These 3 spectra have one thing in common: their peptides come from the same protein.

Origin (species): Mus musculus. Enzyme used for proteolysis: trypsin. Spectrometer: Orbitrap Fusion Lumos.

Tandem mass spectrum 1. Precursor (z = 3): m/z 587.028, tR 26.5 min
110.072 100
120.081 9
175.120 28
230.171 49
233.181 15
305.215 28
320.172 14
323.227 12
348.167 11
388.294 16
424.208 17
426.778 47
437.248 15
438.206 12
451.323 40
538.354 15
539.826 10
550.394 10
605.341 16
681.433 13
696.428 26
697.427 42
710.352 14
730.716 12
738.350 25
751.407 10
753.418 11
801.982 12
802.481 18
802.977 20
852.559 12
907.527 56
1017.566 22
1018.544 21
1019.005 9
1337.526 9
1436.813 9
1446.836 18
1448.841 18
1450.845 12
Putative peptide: (+304.21)-K(+304.21)DPEMVK(+304.21)
How sure: 98%
Peak assignments: 451.323 = y1+ +K(+304.21) | 550.394 = y2+ +V | 681.433 = y3+ +M | 907.527 = y5+ +PE | 852.559 = b2+ +(+304.21)-K(+304.21)D | 426.778 = b2++ | 539.826 = b4++ +PE | 605.341 = b5++ +M | 305.215 = intact tag

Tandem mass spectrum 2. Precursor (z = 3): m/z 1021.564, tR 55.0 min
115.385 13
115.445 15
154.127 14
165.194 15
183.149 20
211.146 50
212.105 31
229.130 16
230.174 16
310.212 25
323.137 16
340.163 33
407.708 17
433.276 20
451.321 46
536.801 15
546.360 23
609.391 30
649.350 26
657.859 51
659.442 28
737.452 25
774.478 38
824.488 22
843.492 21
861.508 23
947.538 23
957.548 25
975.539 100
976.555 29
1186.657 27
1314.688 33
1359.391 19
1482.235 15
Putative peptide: (+304.21)-QLIDSNPNQPLVILEMESGASAK(+304.21)
How sure: 99%
Peak assignments: 451.321 = y1+ +K(+304.21) | 609.391 = y3+ +SA | 737.452 = y5+ +GA | 824.488 = y6+ +S | 433.276 = b1+ +(+304.21)-Q | 546.360 = b2+ +L | 659.442 = b3+ +I | 774.478 = b4+ +D | 861.508 = b5+ +S | 975.539 = b6+ +N | 1186.657 = b8+ +PN | 1314.688 = b9+ +Q | 843.492 = b5-H2O+ | 957.548 = b6-H2O+ | 183.149 = PL-CO internal | 211.146 = PL internal | 212.105 = NP internal | 310.212 = PLV internal | 340.163 = PNQ internal

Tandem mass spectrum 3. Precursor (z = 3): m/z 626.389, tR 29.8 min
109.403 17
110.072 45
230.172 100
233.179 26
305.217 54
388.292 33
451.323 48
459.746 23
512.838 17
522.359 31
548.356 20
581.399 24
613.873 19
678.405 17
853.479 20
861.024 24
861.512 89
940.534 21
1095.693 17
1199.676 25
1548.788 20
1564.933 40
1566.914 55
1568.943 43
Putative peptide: (+304.21)-K(+304.21)SLSAMEAK(+304.21)
How sure: 99%
Peak assignments: 451.323 = y1+ +K(+304.21) | 522.359 = y2+ +A | 853.479 = y5+ +AME | 512.838 = b4++ | 1095.693 = b5+ +A | 548.356 = b5++ | 613.873 = b6++ +M | 678.405 = b7++ +E | 305.217 = intact tag

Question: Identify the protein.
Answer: Alanine--tRNA ligase, cytoplasmic (Aars1, Q8BGQ7).

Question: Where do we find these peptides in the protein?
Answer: KDPEMVK (366-372), KSLSAMEAK (772-780), QLIDSNPNQPLVILEMESGASAK (847-869).

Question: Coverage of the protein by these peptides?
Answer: Coverage 4% (39/968 residues).